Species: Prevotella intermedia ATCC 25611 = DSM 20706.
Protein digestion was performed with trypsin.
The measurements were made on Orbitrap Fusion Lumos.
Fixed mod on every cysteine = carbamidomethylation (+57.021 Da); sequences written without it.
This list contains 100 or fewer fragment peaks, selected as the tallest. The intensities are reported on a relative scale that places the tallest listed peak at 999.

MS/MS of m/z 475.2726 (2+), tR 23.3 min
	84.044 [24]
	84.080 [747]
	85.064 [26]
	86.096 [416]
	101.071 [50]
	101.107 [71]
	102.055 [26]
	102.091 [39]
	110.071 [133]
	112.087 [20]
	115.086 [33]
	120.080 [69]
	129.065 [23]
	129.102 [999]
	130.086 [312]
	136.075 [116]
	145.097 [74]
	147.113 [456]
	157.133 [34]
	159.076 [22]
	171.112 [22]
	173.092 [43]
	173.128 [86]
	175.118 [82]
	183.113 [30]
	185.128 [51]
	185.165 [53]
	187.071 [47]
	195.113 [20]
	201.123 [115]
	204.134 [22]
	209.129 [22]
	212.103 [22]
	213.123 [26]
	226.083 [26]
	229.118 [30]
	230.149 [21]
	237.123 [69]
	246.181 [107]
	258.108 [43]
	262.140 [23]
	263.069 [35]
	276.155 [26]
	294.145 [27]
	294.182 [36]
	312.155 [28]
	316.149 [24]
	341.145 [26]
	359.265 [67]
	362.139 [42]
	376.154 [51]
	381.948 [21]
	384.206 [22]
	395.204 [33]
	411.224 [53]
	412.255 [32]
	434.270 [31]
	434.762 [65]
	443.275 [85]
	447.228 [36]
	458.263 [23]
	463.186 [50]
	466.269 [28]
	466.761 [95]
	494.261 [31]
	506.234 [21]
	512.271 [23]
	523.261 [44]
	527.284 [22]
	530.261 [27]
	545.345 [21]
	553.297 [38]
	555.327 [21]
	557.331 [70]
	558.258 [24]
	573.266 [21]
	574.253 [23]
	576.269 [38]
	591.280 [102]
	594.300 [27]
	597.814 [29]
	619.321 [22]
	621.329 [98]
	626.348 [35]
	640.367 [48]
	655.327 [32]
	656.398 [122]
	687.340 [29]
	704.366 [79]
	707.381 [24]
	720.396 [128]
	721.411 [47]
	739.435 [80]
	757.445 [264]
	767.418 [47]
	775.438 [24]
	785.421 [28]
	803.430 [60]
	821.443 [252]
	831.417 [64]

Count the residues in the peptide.
8 residues.

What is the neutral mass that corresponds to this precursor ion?
948.531 Da, which is the difference m/z − 1.00728 multiplied by 2.

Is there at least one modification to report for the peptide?
Yes. Reportable: oxidation on M4.

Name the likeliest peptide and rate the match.
* KTVM(ox)DLVK | confident, 99%

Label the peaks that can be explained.
y1 +K: 147.11
y2 +V: 246.18
y3 +L: 359.27
y5 +M(ox)D: 621.33
y6 +V: 720.40
y7 +T: 821.44
y7²⁺: 411.22
b2 +KT: 230.15
b5 +VM(ox)D: 591.28
b6 +L: 704.37
b7 +V: 803.43
y1-H2O: 129.10
y1-NH3: 130.09
y5-CH4SO: 557.33
y6-CH4SO: 656.40
y7-CH4SO: 757.45
b2-NH3: 213.12
b4-CH4SO: 412.26
b5-CH4SO: 527.28
b5-H2O: 573.27
b5-NH3: 574.25
b6-CH4SO: 640.37
b6-NH3: 687.34
b7-CH4SO: 739.44
b7-H2O: 785.42
a1: 101.11
a7: 775.44
parent-CH4SO²⁺: 443.28
parent-H2O²⁺: 466.27
parent-NH3²⁺: 466.76
int VM(ox)D: 362.14
int M(ox)DL: 376.15
int TVM(ox)D: 463.19
Imm-K-NH3: 84.08
Imm-L/I: 86.10

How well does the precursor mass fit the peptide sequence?
Computed m/z 475.2730, giving -0.8 ppm error.

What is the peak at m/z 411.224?
That's y7²⁺ at m/z 411.224, in other words the last 7 residues (TVMDLVK), charge 2+.

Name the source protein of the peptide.
Pseudouridine synthase (CTM62_03555, A0A2D3L5P7), residues 347 to 354; number of other genes with the same peptide: 9.

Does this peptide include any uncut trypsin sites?
Yes, 1: after K1.